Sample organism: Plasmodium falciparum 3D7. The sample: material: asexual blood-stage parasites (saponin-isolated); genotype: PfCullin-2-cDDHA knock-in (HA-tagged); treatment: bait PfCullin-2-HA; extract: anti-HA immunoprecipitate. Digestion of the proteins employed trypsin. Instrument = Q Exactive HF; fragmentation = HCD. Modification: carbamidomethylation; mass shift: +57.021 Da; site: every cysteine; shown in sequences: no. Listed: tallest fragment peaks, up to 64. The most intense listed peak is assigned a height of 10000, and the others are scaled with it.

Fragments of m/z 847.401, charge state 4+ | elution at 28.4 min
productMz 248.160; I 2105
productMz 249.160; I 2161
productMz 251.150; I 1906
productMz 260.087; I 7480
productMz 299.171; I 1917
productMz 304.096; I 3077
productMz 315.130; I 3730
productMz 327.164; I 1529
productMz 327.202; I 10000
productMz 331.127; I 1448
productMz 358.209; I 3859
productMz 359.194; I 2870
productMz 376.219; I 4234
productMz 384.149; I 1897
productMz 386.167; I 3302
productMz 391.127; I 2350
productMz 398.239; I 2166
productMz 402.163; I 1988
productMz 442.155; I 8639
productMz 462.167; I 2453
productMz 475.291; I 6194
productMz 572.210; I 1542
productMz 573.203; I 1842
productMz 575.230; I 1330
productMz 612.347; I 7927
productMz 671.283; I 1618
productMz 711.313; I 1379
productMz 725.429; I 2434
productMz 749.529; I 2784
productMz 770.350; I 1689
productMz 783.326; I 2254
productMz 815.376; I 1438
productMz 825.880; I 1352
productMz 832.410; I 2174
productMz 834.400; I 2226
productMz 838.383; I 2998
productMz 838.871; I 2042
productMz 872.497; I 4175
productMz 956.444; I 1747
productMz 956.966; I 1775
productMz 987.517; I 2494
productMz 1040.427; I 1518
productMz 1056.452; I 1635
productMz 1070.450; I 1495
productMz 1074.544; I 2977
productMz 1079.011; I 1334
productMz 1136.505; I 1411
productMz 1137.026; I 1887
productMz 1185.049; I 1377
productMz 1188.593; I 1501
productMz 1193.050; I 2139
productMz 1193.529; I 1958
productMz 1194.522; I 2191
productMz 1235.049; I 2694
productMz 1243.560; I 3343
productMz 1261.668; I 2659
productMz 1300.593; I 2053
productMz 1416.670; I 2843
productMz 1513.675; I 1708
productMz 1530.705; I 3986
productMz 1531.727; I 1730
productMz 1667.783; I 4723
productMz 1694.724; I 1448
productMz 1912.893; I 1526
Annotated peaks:
ion	m/z
y2 +TK	248.16
y3 +Q	376.22
y4 +V	475.29
y5 +H	612.35
y6 +L	725.43
y7 +F	872.50
y8 +D	987.52
y9 +S	1074.54
y10 +N	1188.59
y12 +NN	1416.67
y13 +N	1530.71
y14 +H	1667.78
y14^2	834.40
y16^2 +MI	956.44
y18^2 +NM	1079.01
y20^2 +NN	1193.05
y21^2 +T	1243.56
b3 +VVQ	327.20
b4 +A	398.24
y3-18	358.21
y3-17	359.19
y13-17	1513.68
y14-17^2	825.88
y21-17^2	1235.05
b8-18	770.35
internal IH	251.15
internal SDG	260.09
internal VQA	299.17
internal DGM	304.10
internal ASDG	331.13
internal SDGM	391.13
internal QASD	402.16
Peptide candidates:
  VVQASDGMITNNNMMIHNNNNSDFLHVQTK	secure
Modifications: none | From protein: Exported protein 3 (PF3D7_1024800, Q8IJF6) | Taxon: Plasmodium falciparum | Measured neutral mass: 3385.575 Da